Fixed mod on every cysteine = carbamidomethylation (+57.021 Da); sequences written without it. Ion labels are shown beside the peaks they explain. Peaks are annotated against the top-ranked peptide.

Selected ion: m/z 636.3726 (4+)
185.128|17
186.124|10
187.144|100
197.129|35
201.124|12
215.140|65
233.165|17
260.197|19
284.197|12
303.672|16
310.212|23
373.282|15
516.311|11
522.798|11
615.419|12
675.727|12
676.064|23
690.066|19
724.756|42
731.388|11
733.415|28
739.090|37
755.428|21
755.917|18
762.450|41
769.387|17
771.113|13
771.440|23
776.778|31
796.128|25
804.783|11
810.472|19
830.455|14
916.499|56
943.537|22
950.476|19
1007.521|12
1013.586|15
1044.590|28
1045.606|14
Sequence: unassigned
Neutral mass: 2541.461 Da

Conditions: Species sampled: Burkholderia sp. H5.7(2011). Two Burkholderia strains isolated from uranium-contaminated soil were grown in microcosms with or without uranyl nitrate to study how they cope with uranium stress. Cell proteomes from treated and untreated cultures at day 1, the time of maximum uranium depletion, were compared by label-free shotgun proteomics alongside genome sequencing. Conditions of this sample: strain: SRS-46; genome: SAMN08567954; material: cells; treatment: untreated (no uranium); dose: 0 µM uranium; time: 1 day; medium: 4 M medium with 0.04% yeast extract. enzyme=trypsin. Analysis was carried out on Q Exactive.